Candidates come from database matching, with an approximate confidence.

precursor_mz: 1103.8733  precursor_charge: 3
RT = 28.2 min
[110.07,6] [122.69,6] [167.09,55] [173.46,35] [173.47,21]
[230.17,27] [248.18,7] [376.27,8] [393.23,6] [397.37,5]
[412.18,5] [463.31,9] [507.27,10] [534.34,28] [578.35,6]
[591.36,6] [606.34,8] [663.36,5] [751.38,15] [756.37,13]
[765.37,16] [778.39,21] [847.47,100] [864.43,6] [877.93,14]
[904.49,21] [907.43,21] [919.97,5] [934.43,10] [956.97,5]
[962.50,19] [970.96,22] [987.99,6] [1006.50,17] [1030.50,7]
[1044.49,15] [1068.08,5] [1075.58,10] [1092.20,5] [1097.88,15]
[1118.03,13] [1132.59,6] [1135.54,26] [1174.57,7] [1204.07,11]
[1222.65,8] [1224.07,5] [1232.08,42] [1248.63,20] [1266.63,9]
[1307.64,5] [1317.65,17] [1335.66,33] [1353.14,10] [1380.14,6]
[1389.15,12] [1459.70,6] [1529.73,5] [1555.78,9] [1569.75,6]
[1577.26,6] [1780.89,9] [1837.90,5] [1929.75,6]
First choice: (+229.16)-YNVGDEVELSH(+57.02)PQGEFFLDPTDASK(+229.16) (0.90)
PTMs: a TMT 6/10/11-plex tag on the N-terminus, carbamidomethylation on H11 and a TMT 6/10/11-plex tag on K25; Chemical formula: C142[13C]8H223N33[15N]2O49; Error: -7.9 ppm; Intensity explained: 68%; Taxon: Chaetomium thermophilum; Precursor neutral mass: 3308.598 Da
Annotation: [(110.07, "immonium H"), (230.17, "tag ion"), (376.27, "y1"), (393.23, "b1"), (412.18, "internal PQGE"), (463.31, "y2"), (507.27, "b2"), (534.34, "y3"), (578.35, "a3"), (606.34, "b3"), (663.36, "b4"), (756.37, "b11-H2O^2+"), (765.37, "b11^2+"), (778.39, "b5"), (847.47, "y6"), (877.93, "b13^2+"), (907.43, "b6"), (962.50, "y7"), (970.96, "b15^2+"), (987.99, "y15^2+"), (1006.50, "b7"), (1044.49, "b16^2+"), (1075.58, "y8"), (1097.88, "precursor-H2O^3+"), (1118.03, "b17^2+"), (1135.54, "b8"), (1174.57, "b18^2+"), (1222.65, "y9"), (1232.08, "b19^2+"), (1248.63, "b9"), (1266.63, "y20^2+"), (1317.65, "b10-H2O"), (1335.66, "b10"), (1380.14, "b22-NH3^2+"), (1529.73, "b11"), (1555.78, "y12"), (1780.89, "y14")]

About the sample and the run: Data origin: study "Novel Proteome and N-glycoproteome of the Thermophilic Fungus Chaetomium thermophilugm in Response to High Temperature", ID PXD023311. Sample species: Thermochaetoides thermophila. Recorded for this sample: strain: CGMCC 3.17990; material: mycelium; medium: CCM medium; time: 3 days growth; temperature: 30, 50 and 55 °C mixed in one TMT set; fraction: 8. Protease used: trypsin. Which instrument and fragmentation? Q Exactive Plus and HCD.